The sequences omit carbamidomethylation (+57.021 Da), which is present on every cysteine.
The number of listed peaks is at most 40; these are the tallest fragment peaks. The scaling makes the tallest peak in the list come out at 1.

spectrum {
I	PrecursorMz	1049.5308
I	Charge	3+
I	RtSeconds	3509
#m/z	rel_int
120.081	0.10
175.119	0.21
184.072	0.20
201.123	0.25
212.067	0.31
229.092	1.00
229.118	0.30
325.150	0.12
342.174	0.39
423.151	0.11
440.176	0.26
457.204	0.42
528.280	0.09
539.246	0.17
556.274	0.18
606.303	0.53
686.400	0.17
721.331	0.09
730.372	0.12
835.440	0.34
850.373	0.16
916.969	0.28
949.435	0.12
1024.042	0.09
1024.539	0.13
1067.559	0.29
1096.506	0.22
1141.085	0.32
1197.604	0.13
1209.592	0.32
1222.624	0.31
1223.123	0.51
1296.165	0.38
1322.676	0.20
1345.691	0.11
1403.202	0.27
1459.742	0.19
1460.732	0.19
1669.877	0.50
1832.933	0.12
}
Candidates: {"NNIDVFYFSTLYPLHILFVEDGKMDR": 0.99}
Mods: none | Share of listed intensity explained: 92% | Cleavages seen: 19 of 25 | Precursor neutral mass: 3145.571 Da | Order taken from the database: T10-L11, P13-L14, G22-D25
Fragment assignments: 229.092 = b2, 606.303 = y5, 1223.123 = y20^2 isotope, 1669.877 = y14, 457.204 = b4, 342.174 = b3, 1296.165 = y21^2, 835.440 = y14^2, 1141.085 = y19^2, 1209.592 = y10, 212.067 = b2-NH3, 1222.624 = y20^2, 229.118 = internal ID, 1067.559 = y18^2, 916.969 = y15^2, 1403.202 = y23^2, 440.176 = b4-NH3, 201.123 = internal ID-CO, 1096.506 = y9, 175.119 = y1, 1322.676 = y11, 1459.742 = y12, 556.274 = b5, 539.246 = b5-NH3, 850.373 = y7, 1024.539 = y17^2 isotope, 1832.933 = y15, 730.372 = y12^2, 325.150 = b3-NH3, 949.435 = y8, 1345.691 = y22^2, 120.081 = immonium F, 1024.042 = y17^2, 721.331 = y6, 528.280 = a5

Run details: Sample species: Homo sapiens. The proteins had been digested by trypsin. Fragmentation method: HCD.